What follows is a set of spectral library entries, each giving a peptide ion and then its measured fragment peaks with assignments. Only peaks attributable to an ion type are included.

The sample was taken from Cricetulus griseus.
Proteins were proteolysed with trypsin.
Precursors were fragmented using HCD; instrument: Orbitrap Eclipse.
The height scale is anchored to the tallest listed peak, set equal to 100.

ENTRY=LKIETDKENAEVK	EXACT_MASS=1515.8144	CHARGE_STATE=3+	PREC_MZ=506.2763
m/z | RelativeIntensity | assignment
186.087 | 7.1 | internal NA
215.137 | 18.7 | internal IE-CO
225.159 | 6.2 | b2-NH3
242.185 | 38.1 | b2
243.133 | 19.4 | internal IE
246.181 | 60.6 | y2
355.268 | 8.5 | b3
446.258 | 11.5 | y4
468.583 | 20.7 | y12+++
517.259 | 28.9 | y9++
560.301 | 15.6 | y5
572.776 | 26.5 | y10-H2O++
581.781 | 45.9 | y10++
629.322 | 13.1 | y11-H2O++
638.323 | 100.0 | y11++
689.340 | 20.8 | y6
702.370 | 46.1 | y12++
817.441 | 12.0 | y7
932.470 | 14.3 | y8
1033.509 | 26.0 | y9
Confidence in the match: secure, 99%

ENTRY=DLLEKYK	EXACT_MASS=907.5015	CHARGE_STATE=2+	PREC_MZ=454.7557
m/z | RelativeIntensity | assignment
102.055 | 1.8 | imm E
129.102 | 7.0 | y1-H2O
130.086 | 2.7 | y1-NH3
136.075 | 4.7 | imm Y
147.112 | 8.9 | y1
199.180 | 3.6 | internal LL-CO
201.123 | 100.0 | a2
227.174 | 1.3 | internal LL
229.118 | 29.8 | b2
258.145 | 6.0 | internal EK
292.166 | 2.1 | y2-H2O
310.175 | 16.6 | y2
342.200 | 1.8 | b3
371.227 | 5.2 | internal LEK
421.205 | 2.7 | internal EKY
534.294 | 1.3 | internal LEKY
567.311 | 39.0 | y4
662.387 | 3.7 | y5-H2O
680.395 | 53.3 | y5
793.484 | 1.5 | y6
Confidence in the match: secure, 99%

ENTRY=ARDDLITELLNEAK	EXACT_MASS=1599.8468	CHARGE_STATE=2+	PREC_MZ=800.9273
m/z | RelativeIntensity | assignment
200.139 | 20.8 | y2-H2O
201.122 | 25.3 | y2-NH3
211.119 | 18.2 | b2-NH3
218.150 | 100.0 | y2
329.181 | 30.3 | y3-H2O
347.191 | 25.9 | y3
444.208 | 18.5 | y4-NH3
448.726 | 23.3 | b8-H2O++
458.195 | 49.6 | b4
461.236 | 50.6 | y4
514.273 | 32.2 | b9++
574.318 | 29.5 | y5
684.355 | 37.5 | b6
687.395 | 23.4 | y6
692.352 | 22.7 | b12++
692.859 | 34.7 | b12++ isotope
791.914 | 24.0 | parent-H2O++
792.420 | 67.4 | parent-NH3++
897.425 | 24.1 | b8-NH3
914.453 | 93.7 | b8
917.487 | 24.9 | y8
1140.624 | 96.5 | b10
1254.648 | 39.2 | b11
1355.710 | 21.7 | y12-H2O
1383.707 | 67.2 | b12
1454.743 | 39.3 | b13
Confidence in the match: secure, 99%

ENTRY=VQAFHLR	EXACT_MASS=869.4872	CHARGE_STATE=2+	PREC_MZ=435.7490
m/z | RelativeIntensity | assignment
101.071 | 26.7 | imm Q
110.071 | 46.2 | imm H
120.080 | 100.0 | imm F
158.091 | 10.5 | y1-NH3
175.118 | 50.7 | y1
228.134 | 11.6 | b2
288.202 | 42.7 | y2
425.262 | 40.9 | y3
427.236 | 6.8 | parent-NH3++
572.330 | 12.0 | y4
643.367 | 17.6 | y5
Confidence in the match: probable, 85%

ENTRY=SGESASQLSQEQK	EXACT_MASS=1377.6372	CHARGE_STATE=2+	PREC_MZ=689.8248
m/z | RelativeIntensity | assignment
145.061 | 29.9 | b2
147.113 | 29.0 | y1
187.070 | 11.6 | internal GE
199.071 | 11.3 | internal ES-H2O
216.098 | 27.2 | internal SQ
217.081 | 10.5 | internal ES
274.102 | 38.1 | b3
275.172 | 14.0 | y2
361.137 | 15.6 | b4
404.210 | 17.7 | y3
515.252 | 12.4 | y4-NH3
532.272 | 18.7 | y4
544.266 | 13.2 | y10-H2O++
619.301 | 77.4 | y5
680.818 | 11.5 | parent-H2O++
681.308 | 11.7 | parent-NH3++
732.388 | 47.4 | y6
843.414 | 13.4 | y7-NH3
860.446 | 27.4 | y7
947.472 | 100.0 | y8
1018.507 | 36.9 | y9
1105.544 | 39.8 | y10
Confidence in the match: secure, 99%